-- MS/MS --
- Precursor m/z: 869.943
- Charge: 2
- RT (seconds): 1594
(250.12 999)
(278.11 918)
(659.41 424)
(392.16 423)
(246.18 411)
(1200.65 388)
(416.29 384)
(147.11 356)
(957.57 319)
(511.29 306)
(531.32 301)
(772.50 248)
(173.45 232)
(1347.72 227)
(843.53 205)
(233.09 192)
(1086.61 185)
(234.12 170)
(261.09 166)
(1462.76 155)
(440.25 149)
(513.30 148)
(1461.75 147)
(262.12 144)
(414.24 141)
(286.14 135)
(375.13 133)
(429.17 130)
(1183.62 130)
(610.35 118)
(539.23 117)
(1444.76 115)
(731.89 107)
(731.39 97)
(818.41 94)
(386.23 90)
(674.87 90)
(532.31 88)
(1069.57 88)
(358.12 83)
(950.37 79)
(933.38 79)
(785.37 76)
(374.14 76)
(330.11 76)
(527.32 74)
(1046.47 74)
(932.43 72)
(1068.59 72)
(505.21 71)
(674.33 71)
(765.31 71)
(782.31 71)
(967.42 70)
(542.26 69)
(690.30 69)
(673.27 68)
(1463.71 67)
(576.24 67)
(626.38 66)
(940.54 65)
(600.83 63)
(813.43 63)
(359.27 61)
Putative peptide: NYNFNENAIKDGIVK
P(correct): 0.99
Calculated monoisotopic mass: 1737.8686 Da
Matched intensity: 75%
Backbone bonds with an ion: 13 of 14
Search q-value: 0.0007
Organism: Fusobacterium nucleatum
Measured neutral mass: 1737.871 Da
Fragment matches: [(147.11, "y1"), (234.12, "NF-CO internal"), (246.18, "y2"), (250.12, "a2"), (261.09, "b2-NH3"), (262.12, "NF internal"), (278.11, "b2"), (286.14, "DGI internal"), (359.27, "y3"), (374.14, "b3-H2O"), (375.13, "b3-NH3"), (392.16, "b3"), (414.24, "IKDG internal"), (416.29, "y4"), (429.17, "NENA internal"), (513.30, "y5-H2O"), (531.32, "y5"), (539.23, "b4"), (600.83, "y11++"), (659.41, "y6"), (731.39, "y13++"), (731.89, "y13++ iso1"), (772.50, "y7"), (782.31, "b6"), (843.53, "y8"), (940.54, "y9-NH3"), (950.37, "b8-NH3"), (957.57, "y9"), (1068.59, "y10-H2O"), (1086.61, "y10"), (1183.62, "y11-NH3"), (1200.65, "y11"), (1347.72, "y12"), (1444.76, "y13-NH3"), (1461.75, "y13"), (1462.76, "y13 iso1")]

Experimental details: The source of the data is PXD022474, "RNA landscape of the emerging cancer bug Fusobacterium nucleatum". The biological source of the sample is Fusobacterium nucleatum subsp. nucleatum ATCC 23726. The peptides result from digestion with trypsin. Recorded with HCD fragmentation (instrument: Orbitrap Fusion).